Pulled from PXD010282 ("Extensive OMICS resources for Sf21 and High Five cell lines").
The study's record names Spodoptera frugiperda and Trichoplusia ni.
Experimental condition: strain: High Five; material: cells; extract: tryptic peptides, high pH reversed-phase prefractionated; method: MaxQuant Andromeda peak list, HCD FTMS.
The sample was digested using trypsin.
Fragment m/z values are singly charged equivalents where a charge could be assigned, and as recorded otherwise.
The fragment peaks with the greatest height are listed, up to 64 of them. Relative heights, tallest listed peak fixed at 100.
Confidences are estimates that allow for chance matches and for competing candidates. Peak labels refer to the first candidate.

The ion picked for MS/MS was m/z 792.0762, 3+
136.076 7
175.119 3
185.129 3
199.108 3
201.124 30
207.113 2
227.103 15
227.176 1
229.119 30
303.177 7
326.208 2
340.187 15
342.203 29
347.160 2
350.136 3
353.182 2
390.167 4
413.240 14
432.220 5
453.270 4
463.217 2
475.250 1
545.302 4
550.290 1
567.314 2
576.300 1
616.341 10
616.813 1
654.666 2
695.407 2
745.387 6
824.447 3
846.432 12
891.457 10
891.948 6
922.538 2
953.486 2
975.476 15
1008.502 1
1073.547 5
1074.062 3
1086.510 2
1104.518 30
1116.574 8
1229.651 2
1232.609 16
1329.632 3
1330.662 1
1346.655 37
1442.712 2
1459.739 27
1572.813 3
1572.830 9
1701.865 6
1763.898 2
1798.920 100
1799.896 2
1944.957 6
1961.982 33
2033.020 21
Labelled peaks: 175.119 is y1, 303.177 is y2, 432.220 is y3, 545.302 is y4, 616.341 is y5, 745.387 is y6, 846.432 is y7, 975.476 is y8, 1104.518 is y9, 1232.609 is y10, 616.813 is y10^2, 1346.655 is y11, 1459.739 is y12, 1572.830 is y13, 1701.865 is y14, 1798.920 is y15, 1961.982 is y16, 2033.020 is y17, 1073.547 is y18^2, 229.119 is b2, 342.203 is b3, 413.240 is b4, 576.300 is b5, 1086.510 is y9-H2O, 1329.632 is y11-NH3, 1442.712 is y12-NH3, 891.457 is y15-NH3^2, 1944.957 is y16-NH3, 1008.502 is y17-NH3^2, 201.124 is a2, 185.129 is int(LA), 199.108 is int(PE-CO), 227.103 is int(PE), 227.176 is int(LL), 340.187 is int(PEI), 390.167 is int(YPE), 453.270 is int(PEIL), 567.314 is int(PEILN), 695.407 is int(PEILNK), 136.076 is imm Y
Rank 1: DLLAYPEILNKEETEALEQR
Confidence in the match: secure, 99%
Formula: C104H168N26O37; Backbone bonds with an ion: 18 of 19; Source protein: Acyl-CoA dehydrogenase family member 9, mitochondrial (LOC113505582, A0A7E5WTM1); Measured neutral mass: 2373.207 Da; Residues the ladder does not order: D1-L2